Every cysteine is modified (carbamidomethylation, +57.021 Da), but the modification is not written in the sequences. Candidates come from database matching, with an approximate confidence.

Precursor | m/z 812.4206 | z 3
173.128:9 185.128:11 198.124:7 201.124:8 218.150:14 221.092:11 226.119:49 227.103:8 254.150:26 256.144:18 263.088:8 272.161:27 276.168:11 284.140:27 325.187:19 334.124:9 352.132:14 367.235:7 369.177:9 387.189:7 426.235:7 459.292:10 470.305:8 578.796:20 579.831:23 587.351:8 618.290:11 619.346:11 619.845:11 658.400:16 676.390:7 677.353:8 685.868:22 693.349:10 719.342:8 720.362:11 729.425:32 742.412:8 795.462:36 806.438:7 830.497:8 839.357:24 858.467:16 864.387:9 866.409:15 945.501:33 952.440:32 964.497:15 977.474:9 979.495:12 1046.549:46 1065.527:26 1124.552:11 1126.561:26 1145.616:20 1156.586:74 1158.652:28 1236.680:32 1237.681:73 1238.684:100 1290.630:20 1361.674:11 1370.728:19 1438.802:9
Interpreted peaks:
- y2 +AK, 218.150
- y4 +QI, 459.292
- y5 +Q, 587.351
- y7 +AA, 729.425
- y8 +E, 858.467
- y9 +S, 945.501
- y10 +T, 1046.549
- y11 +V, 1145.616
- y13 +PQ, 1370.728
- y13(2+), 685.868
- y14(2+) +L, 742.412
- b2 +YG, 221.092
- b8, 839.357
- b9 +I, 952.440
- b10 +L, 1065.527
- b12 +PQ, 1290.630
- y2-17, 201.124
- y13-17(2+), 677.353
- int. PQV, 325.187
- int. PQVT, 426.235
Proposed sequence: YGGEEFGVILPQVTSEAAQQIAK (prob. 99%)
Modified residues: none
Monoisotopic mass: 2434.2380 Da
Precursor mass error: +0.8 ppm
Bonds covered: 12 of 22
Protein's organism: Synechocystis sp.
Precursor neutral mass: 2434.240 Da

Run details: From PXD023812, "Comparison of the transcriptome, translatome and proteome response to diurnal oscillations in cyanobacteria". Organism: Synechocystis sp. PCC 6803 substr. GT-I. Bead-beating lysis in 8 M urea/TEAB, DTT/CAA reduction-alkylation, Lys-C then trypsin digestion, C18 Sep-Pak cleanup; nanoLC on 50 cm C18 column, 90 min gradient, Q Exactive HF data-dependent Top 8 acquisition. Sample details: strain: PCC 6803 substrain GT-I; material: cells; medium: BG-11; setting: turbidostat photobioreactor, artificial day-night light regime, 7% CO2. Peptides were produced with trypsin as the protease. Spectra were recorded on Q Exactive HF using HCD fragmentation.